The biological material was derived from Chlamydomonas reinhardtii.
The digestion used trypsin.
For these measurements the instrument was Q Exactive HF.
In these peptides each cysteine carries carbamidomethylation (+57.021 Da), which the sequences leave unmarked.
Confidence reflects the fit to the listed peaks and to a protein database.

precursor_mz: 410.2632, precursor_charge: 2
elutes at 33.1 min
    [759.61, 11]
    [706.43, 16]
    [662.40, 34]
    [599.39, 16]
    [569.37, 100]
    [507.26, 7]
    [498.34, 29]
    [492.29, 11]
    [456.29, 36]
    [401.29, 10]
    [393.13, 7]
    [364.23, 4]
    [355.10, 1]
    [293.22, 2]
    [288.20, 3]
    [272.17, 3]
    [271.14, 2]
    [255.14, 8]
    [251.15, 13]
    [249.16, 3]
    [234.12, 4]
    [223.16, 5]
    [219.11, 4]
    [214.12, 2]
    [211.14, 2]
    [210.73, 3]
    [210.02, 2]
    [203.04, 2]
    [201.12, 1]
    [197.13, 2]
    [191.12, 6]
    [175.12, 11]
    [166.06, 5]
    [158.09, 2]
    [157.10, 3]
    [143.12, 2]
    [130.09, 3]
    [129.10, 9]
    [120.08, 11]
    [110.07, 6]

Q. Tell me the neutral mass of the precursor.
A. Result 818.512 Da; calc: (m/z − 1.00728) × 2.

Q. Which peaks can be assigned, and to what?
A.
immonium H 110.07
y1-NH3 158.09
y1 175.12
internal-IP 211.14
a2 223.16
b2 251.15
y2-NH3 255.14
y2 272.17
y4 498.34
y5 569.37
y6 706.43

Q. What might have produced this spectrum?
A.
* IHALIPR - 99%

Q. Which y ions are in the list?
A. y1, y2, y4, y5 and y6.

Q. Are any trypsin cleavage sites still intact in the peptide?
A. None were missed.

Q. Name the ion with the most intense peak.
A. The ion y5 accounts for m/z 569.37: the last 5 residues (ALIPR), charge 1+.

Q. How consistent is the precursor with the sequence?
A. Computed m/z 410.2636, giving -1.0 ppm error.